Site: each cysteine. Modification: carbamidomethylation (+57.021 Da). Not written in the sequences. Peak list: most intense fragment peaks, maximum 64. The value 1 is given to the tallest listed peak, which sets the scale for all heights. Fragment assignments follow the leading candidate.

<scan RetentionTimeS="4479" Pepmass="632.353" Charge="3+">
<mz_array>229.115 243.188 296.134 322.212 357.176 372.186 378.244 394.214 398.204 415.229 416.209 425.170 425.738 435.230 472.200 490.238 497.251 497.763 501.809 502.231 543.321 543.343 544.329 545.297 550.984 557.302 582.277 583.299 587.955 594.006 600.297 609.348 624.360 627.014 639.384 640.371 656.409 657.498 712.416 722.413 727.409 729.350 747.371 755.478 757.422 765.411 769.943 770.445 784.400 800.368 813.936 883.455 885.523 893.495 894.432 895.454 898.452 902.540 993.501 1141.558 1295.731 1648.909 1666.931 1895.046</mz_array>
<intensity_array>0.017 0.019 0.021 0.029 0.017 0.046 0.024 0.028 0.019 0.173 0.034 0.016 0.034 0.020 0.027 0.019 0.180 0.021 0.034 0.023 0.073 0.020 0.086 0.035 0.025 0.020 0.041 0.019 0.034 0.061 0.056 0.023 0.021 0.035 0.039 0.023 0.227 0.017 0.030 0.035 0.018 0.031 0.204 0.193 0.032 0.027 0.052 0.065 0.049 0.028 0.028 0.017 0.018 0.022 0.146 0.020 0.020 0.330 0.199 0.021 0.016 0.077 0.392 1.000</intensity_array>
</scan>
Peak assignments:
ion	m/z
b2	229.115
b3	357.176
QDK internal	372.186
y7^2	378.244
FFV internal	394.214
y4-NH3	398.204
y4	415.229
b4	472.200
b8^2	497.251
y5	543.321
b5-H2O	582.277
y15^3	594.006
b5	600.297
y6-NH3	639.384
y6	656.409
y12^2	712.416
b6-H2O	729.350
b6	747.371
y7	755.478
y13^2	769.943
y13^2 isotope	770.445
y8-NH3	885.523
b7	894.432
y8	902.540
b8	993.501
y11	1295.731
y14-H2O	1648.909
y14	1666.931
precursor	1895.046
Suggested sequence: DIQDKFFVFVLKPGNK
Reliability: 0.99
Molecular formula: C91H139N21O23; Monoisotopic mass: 1894.0353 Da; Intensity explained: 80%; Bond coverage: 12 of 15; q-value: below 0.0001; Precursor neutral mass: 1894.037 Da

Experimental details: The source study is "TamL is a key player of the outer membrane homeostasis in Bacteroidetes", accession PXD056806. The sample comes from Flavobacterium johnsoniae. Sample details: medium: CYE medium. Digestion protease: trypsin. The instrument used was timsTOF Pro.